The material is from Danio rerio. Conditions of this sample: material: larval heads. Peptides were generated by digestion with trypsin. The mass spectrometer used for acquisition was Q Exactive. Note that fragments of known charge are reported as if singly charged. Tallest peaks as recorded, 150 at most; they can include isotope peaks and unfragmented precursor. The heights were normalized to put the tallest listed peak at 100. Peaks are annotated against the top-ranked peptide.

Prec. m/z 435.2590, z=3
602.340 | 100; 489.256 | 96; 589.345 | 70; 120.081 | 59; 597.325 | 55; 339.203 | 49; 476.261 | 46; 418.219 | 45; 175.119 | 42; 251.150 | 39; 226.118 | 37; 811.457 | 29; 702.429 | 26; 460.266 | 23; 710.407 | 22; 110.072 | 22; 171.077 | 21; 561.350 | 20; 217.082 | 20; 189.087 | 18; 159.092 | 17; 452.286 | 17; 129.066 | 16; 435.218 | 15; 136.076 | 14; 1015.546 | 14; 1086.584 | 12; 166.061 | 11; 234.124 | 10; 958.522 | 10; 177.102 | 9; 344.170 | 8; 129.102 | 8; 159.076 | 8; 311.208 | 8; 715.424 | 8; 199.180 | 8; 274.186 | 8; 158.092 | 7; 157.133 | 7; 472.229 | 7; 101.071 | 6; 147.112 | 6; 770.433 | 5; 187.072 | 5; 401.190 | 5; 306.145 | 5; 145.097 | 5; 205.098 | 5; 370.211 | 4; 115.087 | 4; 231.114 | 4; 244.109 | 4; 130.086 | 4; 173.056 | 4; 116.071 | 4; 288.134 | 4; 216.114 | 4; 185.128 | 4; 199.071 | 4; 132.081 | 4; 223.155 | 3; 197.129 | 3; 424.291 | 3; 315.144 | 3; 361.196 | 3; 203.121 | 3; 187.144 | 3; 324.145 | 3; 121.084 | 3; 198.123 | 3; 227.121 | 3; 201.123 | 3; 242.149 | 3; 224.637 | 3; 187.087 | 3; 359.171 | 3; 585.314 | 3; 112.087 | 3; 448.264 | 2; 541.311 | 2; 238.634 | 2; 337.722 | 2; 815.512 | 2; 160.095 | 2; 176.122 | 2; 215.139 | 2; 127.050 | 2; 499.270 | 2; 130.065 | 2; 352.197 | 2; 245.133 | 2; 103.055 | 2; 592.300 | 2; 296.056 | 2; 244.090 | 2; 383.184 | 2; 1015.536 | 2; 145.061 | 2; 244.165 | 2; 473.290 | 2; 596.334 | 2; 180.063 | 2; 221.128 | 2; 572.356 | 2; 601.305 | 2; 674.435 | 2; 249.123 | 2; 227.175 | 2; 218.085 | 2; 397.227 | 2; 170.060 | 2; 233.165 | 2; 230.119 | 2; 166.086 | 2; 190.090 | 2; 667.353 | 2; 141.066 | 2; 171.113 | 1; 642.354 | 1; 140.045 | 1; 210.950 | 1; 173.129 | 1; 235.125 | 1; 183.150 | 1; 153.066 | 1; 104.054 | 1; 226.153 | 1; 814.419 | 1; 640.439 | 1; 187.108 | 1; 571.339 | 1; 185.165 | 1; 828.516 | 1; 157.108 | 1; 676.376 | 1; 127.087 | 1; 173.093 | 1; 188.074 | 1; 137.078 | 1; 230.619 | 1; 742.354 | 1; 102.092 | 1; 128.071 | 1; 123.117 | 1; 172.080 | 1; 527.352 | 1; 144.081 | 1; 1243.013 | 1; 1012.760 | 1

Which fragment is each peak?
mz,ion
175.119,y1 +R
361.196,y2 +W
418.219,y3 +G
489.256,y4 +A
245.133,y4(2+)
602.340,y5 +I
715.424,y6 +I
828.516,y7 +I
251.150,b2 +IH
476.261,b4 +PQ
238.634,b4(2+)
589.345,b5 +I
702.429,b6 +I
815.512,b7 +I
157.108,y1-H2O
158.092,y1-NH3
344.170,y2-NH3
401.190,y3-NH3
472.229,y4-NH3
585.314,y5-NH3
230.119,b4-NH3(2+)
571.339,b5-H2O
223.155,a2
448.264,a4
561.350,a5
674.435,a6
129.066,internal AG
157.133,internal IA-CO
185.128,internal IA
198.123,internal PQ-CO
199.180,internal II-CO
216.114,internal GW-CO
226.118,internal PQ
227.175,internal II
242.149,internal QI
244.109,internal GW
315.144,internal AGW
339.203,internal PQI
452.286,internal PQII
101.071,Q immonium
110.072,H immonium
112.087,R-NH3 immonium
159.092,W immonium
160.095,W immonium M+1
176.122,y1 M+1
227.121,internal PQ M+1
230.619,b4-NH3(2+) M+1

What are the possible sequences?
IHPQIIIAGWR
Conf.: 0.99

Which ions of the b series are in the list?
b2, b4, b5, b6 and b7.

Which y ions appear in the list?
y1, y2, y3, y4, y5, y6 and y7.

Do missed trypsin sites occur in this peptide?
No.

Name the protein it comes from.
T-complex protein 1 subunit beta (cct2, Q6PBW6), residues 121 to 131.